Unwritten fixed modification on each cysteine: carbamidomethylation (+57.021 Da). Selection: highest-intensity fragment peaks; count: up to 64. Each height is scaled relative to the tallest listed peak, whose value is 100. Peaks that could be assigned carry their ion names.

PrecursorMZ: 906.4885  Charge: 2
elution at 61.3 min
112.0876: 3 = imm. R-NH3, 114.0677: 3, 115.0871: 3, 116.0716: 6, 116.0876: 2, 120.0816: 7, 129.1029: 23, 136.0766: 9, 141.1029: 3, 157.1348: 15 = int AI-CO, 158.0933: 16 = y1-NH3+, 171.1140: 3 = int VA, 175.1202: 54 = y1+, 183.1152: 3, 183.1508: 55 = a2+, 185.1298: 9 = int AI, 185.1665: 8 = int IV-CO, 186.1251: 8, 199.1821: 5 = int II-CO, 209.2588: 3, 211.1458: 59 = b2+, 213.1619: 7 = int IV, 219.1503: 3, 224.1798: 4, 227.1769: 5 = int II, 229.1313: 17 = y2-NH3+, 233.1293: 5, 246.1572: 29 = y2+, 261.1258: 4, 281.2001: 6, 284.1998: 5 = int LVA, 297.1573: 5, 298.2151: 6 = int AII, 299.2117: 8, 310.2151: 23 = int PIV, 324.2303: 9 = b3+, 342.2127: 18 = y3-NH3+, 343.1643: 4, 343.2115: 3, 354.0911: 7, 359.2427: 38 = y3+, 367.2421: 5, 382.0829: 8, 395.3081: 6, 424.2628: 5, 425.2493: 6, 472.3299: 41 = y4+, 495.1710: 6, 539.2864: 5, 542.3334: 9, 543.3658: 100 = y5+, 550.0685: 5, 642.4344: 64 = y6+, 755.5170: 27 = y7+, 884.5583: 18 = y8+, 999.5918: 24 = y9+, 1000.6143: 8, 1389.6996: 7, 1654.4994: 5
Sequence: LPIVN(deam)DCDELVAIIAR
Probability: 99%
Modified residues: deamidation on N5
Chemical formula: C79H134N20O26S
Calculated monoisotopic mass: 1810.9499 Da
Mass error: +6.9 ppm
Residues whose order the peaks leave open: L1-P2, V4-C7

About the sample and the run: Organism(s): Homo sapiens. Protease for the digest: trypsin. The fragmentation method was HCD.